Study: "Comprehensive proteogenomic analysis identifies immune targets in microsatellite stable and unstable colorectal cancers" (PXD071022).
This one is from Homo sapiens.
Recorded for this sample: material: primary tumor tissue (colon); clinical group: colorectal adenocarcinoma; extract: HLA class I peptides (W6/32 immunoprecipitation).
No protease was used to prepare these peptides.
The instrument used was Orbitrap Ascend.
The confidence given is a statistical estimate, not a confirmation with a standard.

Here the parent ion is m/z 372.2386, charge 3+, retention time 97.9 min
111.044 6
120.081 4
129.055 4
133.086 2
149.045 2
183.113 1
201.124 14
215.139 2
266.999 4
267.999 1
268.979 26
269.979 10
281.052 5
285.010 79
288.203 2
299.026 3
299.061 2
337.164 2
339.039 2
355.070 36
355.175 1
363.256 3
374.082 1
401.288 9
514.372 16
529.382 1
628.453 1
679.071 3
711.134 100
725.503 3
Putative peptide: FEIPVKIRL
ID confidence: 0.90
Error: +2.6 ppm | Explained intensity: 7% | Backbone bonds with an ion: 5 of 8 | From protein: Fatty acid CoA ligase Acsl3 (ACSL3, O95573) | Taxon: Homo sapiens
Identified fragments: 401.288 = y3, 120.081 = imm. F, 725.503 = y6, 363.256 = y6++, 288.203 = y2, 628.453 = y5, 529.382 = y4